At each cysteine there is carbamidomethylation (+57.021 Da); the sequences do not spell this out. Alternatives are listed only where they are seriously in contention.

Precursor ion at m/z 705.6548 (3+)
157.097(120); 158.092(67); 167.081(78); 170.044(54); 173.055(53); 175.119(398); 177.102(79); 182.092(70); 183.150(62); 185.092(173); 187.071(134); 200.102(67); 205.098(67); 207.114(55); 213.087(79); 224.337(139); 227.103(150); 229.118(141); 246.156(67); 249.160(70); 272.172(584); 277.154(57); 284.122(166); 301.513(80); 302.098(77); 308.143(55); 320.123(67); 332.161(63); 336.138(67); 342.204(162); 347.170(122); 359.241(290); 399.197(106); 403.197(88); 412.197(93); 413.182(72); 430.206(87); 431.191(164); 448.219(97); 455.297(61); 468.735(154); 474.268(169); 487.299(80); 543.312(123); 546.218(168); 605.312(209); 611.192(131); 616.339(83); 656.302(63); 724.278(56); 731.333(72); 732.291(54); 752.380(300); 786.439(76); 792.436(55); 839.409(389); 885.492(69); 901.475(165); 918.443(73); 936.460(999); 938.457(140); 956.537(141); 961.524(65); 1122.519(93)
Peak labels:
y(8): 936.460
y(1): 175.119
y(7): 839.409
y(6): 752.380
y(3): 359.241
y(5): 605.312
internal PS: 185.092
y(4): 474.268
internal PEGFD: 546.218
internal PEG: 284.122
b(4)-NH3: 431.191
y(8)++: 468.735
internal PE: 227.103
internal DL: 229.118
internal EG: 187.071
b(3): 347.170
internal PS-CO: 157.097
b(4): 448.219
y(10): 1122.519
b(4)-H2O: 430.206
internal GF-CO: 177.102
internal PS-H2O: 167.081
internal DGE: 302.098
y(8)-H2O: 918.443
b(7): 731.333
b(2)-H2O: 182.092
b(2): 200.102
internal GF: 205.098
internal GFD: 320.123
y(1)-NH3: 158.092
y(2): 246.156
internal PSF: 332.161
b(6)-H2O: 656.302
internal DG: 173.055
Possible identities: {"QAFTPEGFDGEPSFMDLAR": 0.99}
Modifications: none | Chemical formula: C94H135N23O31S | Calculated monoisotopic mass: 2113.9415 Da | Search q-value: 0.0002

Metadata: Species sampled: Streptomyces peucetius subsp. caesius. Proteins were cut into peptides with trypsin. Instrument: Q Exactive HF; fragmentation: HCD.